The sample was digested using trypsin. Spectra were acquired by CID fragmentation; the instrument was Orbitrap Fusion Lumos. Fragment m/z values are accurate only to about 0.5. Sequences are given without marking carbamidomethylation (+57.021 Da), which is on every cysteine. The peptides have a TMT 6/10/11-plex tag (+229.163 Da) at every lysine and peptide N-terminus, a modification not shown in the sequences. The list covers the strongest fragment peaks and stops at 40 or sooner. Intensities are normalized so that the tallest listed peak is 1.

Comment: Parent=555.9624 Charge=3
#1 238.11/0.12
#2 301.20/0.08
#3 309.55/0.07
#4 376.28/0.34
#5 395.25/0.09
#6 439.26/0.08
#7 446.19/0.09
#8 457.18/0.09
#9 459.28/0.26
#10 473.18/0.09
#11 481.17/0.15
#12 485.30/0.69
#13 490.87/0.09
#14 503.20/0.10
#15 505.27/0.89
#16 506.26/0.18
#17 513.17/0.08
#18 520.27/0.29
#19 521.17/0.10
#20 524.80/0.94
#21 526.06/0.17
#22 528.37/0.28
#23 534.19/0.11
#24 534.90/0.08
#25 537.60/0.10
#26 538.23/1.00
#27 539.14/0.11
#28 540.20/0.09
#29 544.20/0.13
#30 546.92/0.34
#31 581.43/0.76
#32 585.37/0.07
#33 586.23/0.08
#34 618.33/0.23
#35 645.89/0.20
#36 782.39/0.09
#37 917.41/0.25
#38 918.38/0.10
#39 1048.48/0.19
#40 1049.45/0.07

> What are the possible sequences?
AEETEQMIEK 99%

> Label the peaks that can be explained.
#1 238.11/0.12 [?]
#2 301.20/0.08 [b1]
#3 309.55/0.07 [y3²⁺]
#4 376.28/0.34 [y1]
#5 395.25/0.09 [b5²⁺]
#6 439.26/0.08 [y5²⁺]
#7 446.19/0.09 [?]
#8 457.18/0.09 [?]
#9 459.28/0.26 [b6²⁺]
#10 473.18/0.09 [?]
#11 481.17/0.15 [?]
#12 485.30/0.69 [?]
#13 490.87/0.09 [?]
#14 503.20/0.10 [?]
#15 505.27/0.89 [y2]
#16 506.26/0.18 [y2+i]
#17 513.17/0.08 [?]
#18 520.27/0.29 [?]
#19 521.17/0.10 [?]
#20 524.80/0.94 [b7²⁺]
#21 526.06/0.17 [?]
#22 528.37/0.28 [?]
#23 534.19/0.11 [?]
#24 534.90/0.08 [?]
#25 537.60/0.10 [?]
#26 538.23/1.00 [?]
#27 539.14/0.11 [?]
#28 540.20/0.09 [?]
#29 544.20/0.13 [?]
#30 546.92/0.34 [?]
#31 581.43/0.76 [b8²⁺]
#32 585.37/0.07 [?]
#33 586.23/0.08 [?]
#34 618.33/0.23 [y3]
#35 645.89/0.20 [b9²⁺]
#36 782.39/0.09 [?]
#37 917.41/0.25 [b6]
#38 918.38/0.10 [b6+i]
#39 1048.48/0.19 [b7]
#40 1049.45/0.07 [b7+i]

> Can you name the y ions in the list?
y1, y2, y3 and y5.

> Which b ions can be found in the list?
b1, b5, b6, b7, b8 and b9.